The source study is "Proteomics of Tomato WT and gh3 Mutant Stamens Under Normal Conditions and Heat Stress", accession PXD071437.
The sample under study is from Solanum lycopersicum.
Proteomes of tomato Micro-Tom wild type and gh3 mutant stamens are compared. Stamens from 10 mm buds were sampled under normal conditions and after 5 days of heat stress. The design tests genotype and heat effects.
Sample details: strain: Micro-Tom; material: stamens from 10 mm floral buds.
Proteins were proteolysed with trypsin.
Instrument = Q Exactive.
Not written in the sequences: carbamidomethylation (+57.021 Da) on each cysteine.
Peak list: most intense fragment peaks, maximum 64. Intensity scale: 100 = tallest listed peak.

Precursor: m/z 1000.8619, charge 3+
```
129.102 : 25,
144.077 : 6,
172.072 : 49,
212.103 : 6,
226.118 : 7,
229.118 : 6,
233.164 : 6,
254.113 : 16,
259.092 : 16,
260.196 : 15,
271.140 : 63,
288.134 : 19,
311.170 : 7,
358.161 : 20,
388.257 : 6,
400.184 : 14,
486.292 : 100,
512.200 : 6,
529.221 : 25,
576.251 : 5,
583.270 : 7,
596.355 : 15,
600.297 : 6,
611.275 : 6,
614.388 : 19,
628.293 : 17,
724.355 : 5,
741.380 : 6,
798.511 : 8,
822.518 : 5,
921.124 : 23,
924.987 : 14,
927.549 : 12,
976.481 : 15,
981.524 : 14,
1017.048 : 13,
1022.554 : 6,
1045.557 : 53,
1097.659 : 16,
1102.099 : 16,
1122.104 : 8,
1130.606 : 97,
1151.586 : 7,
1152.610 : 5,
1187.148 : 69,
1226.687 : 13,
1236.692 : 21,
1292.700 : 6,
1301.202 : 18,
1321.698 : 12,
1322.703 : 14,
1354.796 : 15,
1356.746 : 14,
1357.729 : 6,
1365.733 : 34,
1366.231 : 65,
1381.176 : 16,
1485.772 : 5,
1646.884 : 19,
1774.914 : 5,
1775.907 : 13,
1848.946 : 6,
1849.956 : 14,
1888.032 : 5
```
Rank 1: NGVEEVLGLGALSDYEKEGLEALKPELK (near certain)
Elemental formula: C133H218N32O46
Precursor mass error: -2.1 ppm
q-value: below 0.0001
Protein: malate dehydrogenase (A0A3Q7J519)
Residues: 722-749
Species: Solanum lycopersicum
Measured neutral mass: 2999.564 Da
Order not shown by the fragments: N1-G2, S13-D14, Y15-E16, G19-L20, A22-L23, P25-E26, L27-K28
Fragment annotation:
y1-H2O	129.102
a2	144.077
b2	172.072
internal VE	229.118
b3-NH3	254.113
internal EE	259.092
y2	260.196
b3	271.140
internal VEE	358.161
b4	400.184
y4	486.292
b5-NH3	512.200
b5	529.221
a6	600.297
b6-NH3	611.275
y5	614.388
b6	628.293
b7-NH3	724.355
b7	741.380
y7	798.511
y16(2+)	924.987
y8	927.549
y17(2+)	981.524
y18(2+)	1017.048
y19(2+)	1045.557
y10	1097.659
y20(2+)	1102.099
y21-NH3(2+)	1122.104
y21(2+)	1130.606
b12	1152.610
y22(2+)	1187.148
y11	1226.687
y23(2+)	1236.692
y24-NH3(2+)	1292.700
y24(2+)	1301.202
y12	1354.796
y25(2+)	1365.733
y25(2+)+i	1366.231
y14	1646.884
b17	1774.914
y16	1848.946
y16+i	1849.956